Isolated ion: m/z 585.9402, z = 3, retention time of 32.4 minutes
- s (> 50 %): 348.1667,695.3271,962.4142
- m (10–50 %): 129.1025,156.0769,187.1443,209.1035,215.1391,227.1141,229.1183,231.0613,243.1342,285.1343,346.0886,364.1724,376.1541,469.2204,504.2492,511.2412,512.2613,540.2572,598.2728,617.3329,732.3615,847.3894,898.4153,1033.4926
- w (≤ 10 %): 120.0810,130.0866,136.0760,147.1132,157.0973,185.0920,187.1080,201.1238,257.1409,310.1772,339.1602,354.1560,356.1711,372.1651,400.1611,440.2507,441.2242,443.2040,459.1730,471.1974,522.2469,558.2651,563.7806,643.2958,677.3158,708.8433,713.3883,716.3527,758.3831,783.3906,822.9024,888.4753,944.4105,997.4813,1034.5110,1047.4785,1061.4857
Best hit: KM[Oxidation]EVIDDDVPSFHAH (prob. 99%)
Modified residues: oxidation on M2
Chemical formula: C76H114N20O26S
Theoretical neutral mass: 1754.7934 Da
Mass error: +3.1 ppm
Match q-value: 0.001
From protein: Beta-crystallin B2 (CRYBB2, P02522)
Measured neutral mass: 1754.799 Da
Explained peaks:
mz,ion
156.0769,y1
227.1141,y2
364.1724,y3
511.2412,y4
598.2728,y5
695.3271,y6
348.1667,y6++
504.2492,b4
617.3329,b5
732.3615,b6
847.3894,b7
962.4142,b8
1061.4857,b9
209.1035,y2-H2O
677.3158,y6-H2O
339.1602,y6-H2O++
440.2507,b4-CH4SO
783.3906,b7-CH4SO
898.4153,b8-CH4SO
944.4105,b8-H2O
997.4813,b9-CH4SO
1033.4926,a9
157.0973,internal PS-CO
185.0920,internal PS
201.1238,internal EV-CO
229.1183,internal EV
231.0613,internal DD
257.1409,internal FH-CO
285.1343,internal FH
346.0886,internal DDD
354.1560,internal SFH-H2O
356.1711,internal FHA
372.1651,internal SFH
376.1541,internal M[Oxidation]EV
443.2040,internal SFHA
459.1730,internal IDDD
469.2204,internal PSFH
540.2572,internal PSFHA
120.0810,Imm-F

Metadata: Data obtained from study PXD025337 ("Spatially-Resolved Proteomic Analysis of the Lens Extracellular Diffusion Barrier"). Organism: Bos taurus. Sample details: material: lens cortex (laser capture microdissected). Digestion: trypsin. Recorded with HCD fragmentation (instrument: Q Exactive Plus).